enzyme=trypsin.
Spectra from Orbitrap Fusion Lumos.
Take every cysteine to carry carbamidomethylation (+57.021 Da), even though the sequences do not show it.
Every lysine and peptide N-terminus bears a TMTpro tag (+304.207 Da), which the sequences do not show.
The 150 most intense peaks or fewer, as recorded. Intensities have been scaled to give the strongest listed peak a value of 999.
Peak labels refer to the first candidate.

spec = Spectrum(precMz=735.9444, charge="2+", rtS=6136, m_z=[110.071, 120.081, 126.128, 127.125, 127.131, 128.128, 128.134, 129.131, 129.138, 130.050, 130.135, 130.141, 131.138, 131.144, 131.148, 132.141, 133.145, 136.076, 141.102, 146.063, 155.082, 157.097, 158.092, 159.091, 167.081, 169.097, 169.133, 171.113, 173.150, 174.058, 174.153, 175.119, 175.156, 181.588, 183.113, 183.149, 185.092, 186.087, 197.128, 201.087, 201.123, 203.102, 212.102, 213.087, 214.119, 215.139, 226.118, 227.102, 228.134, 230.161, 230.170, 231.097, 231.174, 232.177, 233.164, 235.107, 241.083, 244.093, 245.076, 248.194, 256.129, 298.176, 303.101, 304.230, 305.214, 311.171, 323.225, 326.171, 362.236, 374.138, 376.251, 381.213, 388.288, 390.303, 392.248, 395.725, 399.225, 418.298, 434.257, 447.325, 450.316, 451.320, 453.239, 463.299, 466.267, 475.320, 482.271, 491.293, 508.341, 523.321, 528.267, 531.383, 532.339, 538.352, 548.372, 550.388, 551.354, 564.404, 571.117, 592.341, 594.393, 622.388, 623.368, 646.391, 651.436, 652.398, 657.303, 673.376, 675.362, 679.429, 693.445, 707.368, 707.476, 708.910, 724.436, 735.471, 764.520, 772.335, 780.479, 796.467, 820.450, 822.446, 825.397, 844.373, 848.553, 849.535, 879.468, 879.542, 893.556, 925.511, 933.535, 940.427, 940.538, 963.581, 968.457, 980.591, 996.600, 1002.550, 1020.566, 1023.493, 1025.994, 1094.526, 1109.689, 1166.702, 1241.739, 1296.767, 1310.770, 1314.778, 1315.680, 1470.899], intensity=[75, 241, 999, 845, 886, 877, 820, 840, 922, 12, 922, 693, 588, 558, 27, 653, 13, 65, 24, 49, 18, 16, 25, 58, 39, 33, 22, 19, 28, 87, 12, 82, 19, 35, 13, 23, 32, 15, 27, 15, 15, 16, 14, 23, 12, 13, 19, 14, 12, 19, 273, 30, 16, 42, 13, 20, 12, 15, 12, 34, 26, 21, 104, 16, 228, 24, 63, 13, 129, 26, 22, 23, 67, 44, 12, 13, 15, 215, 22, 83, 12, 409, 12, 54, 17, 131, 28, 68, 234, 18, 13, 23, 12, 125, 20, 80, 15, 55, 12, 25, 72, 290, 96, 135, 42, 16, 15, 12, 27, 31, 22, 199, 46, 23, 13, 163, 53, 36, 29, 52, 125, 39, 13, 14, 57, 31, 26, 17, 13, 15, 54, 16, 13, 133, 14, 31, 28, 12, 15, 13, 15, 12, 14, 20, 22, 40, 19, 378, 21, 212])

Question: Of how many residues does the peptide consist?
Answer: Peptide length = 7 residues.

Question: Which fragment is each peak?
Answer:
  451.320 y1
  538.352 y2
  651.436 y3
  764.520 y4
  879.542 y5
  980.591 y6
  491.293 b1
  592.341 b2
  707.368 b3
  820.450 b4
  933.535 b5
  1020.566 b6
  1002.550 b6-H2O
  463.299 a1
  159.091 imm. W
  305.214 intact tag
  126.128 reporter
  127.125 reporter
  127.131 reporter
  128.128 reporter
  128.134 reporter
  129.131 reporter
  129.138 reporter
  130.135 reporter
  130.141 reporter
  131.138 reporter
  131.144 reporter
  131.148 reporter
  132.141 reporter
  133.145 reporter

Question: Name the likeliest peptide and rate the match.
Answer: WTDLLSK - 0.99

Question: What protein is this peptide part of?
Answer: Microtubule-actin cross-linking factor 1, isoforms 6/7 (Macf1, Q69ZZ9), residues 1247 to 1253.

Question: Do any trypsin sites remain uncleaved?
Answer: There are none.